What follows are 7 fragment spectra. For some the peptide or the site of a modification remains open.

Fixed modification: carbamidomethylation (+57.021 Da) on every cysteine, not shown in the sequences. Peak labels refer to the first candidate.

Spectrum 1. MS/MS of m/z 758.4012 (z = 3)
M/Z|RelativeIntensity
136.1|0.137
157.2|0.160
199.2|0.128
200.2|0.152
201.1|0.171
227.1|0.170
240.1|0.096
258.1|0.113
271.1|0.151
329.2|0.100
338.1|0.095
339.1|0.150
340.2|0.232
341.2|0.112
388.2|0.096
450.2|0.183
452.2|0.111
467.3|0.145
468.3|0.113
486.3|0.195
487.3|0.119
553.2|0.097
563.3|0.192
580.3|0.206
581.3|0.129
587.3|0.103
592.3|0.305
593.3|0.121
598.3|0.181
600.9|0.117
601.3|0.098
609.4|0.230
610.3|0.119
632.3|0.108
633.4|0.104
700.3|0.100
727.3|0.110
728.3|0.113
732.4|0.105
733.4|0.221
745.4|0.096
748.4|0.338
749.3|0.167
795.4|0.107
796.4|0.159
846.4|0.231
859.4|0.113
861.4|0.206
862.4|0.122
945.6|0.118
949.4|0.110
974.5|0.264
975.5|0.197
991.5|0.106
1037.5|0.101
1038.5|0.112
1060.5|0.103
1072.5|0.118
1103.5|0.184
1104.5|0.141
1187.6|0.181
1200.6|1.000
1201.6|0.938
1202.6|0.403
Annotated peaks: -
Proposed sequence: none found

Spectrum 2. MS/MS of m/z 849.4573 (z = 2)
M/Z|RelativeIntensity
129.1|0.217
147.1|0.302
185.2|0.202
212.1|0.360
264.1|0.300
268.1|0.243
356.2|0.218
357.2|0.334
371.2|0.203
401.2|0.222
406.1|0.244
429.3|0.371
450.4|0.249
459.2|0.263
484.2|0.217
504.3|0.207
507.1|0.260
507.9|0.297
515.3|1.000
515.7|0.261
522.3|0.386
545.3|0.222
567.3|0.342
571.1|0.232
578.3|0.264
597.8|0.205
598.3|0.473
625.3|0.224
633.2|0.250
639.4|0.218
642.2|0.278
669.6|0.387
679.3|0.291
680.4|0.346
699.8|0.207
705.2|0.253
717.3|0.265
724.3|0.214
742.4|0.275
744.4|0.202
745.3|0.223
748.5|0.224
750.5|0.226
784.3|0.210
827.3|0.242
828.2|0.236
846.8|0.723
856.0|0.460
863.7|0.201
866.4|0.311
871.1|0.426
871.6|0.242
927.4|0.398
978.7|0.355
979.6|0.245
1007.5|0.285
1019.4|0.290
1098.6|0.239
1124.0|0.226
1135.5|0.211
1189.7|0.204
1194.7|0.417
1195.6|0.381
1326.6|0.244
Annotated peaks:
ion	m/z
y_1 +K	147.1
y_5	515.3
y_7 +NI	742.4
y_11	1194.7
y_11++	598.3
b_5	504.3
y_1-H2O	129.1
y_4-NH3	401.2
b_4-H2O	357.2
y_11 isotope	1195.6
Proposed sequence: LSSSEPNLQNIPIGTK
Est. probability: 0.70

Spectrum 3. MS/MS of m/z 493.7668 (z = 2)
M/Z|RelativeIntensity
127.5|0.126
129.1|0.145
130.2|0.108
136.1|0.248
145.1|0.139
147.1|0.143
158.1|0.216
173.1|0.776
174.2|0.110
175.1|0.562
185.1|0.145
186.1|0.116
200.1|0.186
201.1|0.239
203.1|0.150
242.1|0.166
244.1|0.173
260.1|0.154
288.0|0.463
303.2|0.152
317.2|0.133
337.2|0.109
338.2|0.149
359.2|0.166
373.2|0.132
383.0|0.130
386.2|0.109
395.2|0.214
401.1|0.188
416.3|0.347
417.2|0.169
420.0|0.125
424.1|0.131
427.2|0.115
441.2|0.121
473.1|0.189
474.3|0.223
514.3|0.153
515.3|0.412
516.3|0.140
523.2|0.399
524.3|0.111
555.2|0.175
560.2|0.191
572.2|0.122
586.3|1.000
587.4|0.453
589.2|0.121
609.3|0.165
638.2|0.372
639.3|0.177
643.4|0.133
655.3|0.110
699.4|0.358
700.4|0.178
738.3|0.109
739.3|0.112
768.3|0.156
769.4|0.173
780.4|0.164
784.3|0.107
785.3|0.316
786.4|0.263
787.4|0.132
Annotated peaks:
ion	m/z
y_1 +R	175.1
y_2 +I	288.0
b_2 +QA	200.1
b_4 +LQ	441.2
b_6 +EE	699.4
y_1-NH3	158.1
b_6 isotope	700.4
Proposed sequence: QALQEEIR
Est. probability: 0.70

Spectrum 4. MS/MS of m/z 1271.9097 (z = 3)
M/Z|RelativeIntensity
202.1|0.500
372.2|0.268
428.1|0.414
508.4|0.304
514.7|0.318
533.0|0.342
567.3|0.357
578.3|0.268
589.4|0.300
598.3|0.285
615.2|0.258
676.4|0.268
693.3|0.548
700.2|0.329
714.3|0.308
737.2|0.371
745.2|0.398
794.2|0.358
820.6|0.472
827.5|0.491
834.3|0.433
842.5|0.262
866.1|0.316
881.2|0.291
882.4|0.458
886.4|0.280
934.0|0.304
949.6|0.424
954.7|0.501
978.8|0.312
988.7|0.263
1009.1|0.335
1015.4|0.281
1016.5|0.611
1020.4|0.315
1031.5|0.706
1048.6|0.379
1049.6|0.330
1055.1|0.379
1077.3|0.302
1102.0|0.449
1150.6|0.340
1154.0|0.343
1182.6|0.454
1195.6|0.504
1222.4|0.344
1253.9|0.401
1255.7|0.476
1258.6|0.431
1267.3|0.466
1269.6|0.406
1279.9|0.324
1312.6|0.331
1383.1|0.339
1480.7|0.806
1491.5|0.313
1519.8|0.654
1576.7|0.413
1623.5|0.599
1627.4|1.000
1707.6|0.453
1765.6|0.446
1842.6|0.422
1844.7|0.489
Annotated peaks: -
Proposed sequence: no reliable match

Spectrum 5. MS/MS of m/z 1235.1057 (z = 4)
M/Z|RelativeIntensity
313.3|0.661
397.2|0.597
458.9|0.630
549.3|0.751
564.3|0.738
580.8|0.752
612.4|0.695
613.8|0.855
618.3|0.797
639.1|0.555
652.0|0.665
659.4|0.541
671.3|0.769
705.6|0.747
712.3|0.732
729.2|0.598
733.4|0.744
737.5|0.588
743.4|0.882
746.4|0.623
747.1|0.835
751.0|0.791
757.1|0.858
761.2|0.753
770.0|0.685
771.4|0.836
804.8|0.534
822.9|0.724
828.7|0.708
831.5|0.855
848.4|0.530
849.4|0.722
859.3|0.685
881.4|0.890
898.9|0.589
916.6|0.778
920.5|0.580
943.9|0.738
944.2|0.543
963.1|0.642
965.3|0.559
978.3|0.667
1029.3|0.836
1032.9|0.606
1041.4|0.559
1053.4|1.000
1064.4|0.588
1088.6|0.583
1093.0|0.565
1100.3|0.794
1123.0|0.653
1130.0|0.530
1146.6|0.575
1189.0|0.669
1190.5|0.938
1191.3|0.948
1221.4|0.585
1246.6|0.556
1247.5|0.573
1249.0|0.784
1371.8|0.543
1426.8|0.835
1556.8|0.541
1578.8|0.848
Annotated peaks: -
Proposed sequence: unknown

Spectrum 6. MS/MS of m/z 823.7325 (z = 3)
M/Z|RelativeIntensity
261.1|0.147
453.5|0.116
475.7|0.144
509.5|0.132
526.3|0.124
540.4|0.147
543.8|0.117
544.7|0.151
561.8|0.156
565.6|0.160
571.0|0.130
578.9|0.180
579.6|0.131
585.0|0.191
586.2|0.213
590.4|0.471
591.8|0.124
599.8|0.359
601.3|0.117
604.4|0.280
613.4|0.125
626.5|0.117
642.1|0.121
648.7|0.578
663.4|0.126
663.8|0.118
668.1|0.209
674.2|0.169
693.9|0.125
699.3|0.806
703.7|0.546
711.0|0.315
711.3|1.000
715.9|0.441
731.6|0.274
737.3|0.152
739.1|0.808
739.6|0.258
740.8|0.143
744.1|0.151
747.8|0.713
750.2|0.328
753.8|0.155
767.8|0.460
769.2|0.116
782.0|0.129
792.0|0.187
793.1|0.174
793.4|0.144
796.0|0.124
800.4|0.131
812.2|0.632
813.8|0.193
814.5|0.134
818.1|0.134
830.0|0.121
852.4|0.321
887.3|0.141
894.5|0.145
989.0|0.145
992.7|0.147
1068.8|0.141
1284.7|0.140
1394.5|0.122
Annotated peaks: -
Proposed sequence: unknown

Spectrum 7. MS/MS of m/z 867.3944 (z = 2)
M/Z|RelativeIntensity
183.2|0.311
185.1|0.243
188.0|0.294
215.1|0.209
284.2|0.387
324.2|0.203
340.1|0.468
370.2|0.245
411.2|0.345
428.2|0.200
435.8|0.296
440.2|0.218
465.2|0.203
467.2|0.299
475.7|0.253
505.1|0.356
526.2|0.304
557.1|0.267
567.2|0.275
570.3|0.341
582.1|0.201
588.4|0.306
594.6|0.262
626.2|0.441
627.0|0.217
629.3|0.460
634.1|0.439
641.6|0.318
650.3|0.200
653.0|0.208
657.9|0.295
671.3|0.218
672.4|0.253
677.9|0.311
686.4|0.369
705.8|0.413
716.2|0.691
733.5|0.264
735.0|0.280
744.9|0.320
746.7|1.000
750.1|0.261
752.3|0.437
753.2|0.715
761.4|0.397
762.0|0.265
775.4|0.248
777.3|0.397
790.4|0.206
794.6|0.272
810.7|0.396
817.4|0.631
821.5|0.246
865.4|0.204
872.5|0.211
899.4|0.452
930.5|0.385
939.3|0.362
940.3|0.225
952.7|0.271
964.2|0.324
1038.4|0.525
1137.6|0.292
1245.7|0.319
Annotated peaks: -
Proposed sequence: no reliable match

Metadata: Sample species: Trichodesmium erythraeum IMS101. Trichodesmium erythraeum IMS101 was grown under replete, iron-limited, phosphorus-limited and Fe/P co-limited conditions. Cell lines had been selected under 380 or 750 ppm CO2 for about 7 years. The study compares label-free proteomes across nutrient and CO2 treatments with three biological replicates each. Recorded for this sample: strain: IMS101. The enzyme used for digestion was trypsin. Recorded on Orbitrap Fusion. MS2 resolution: low (0.5 m/z tolerance).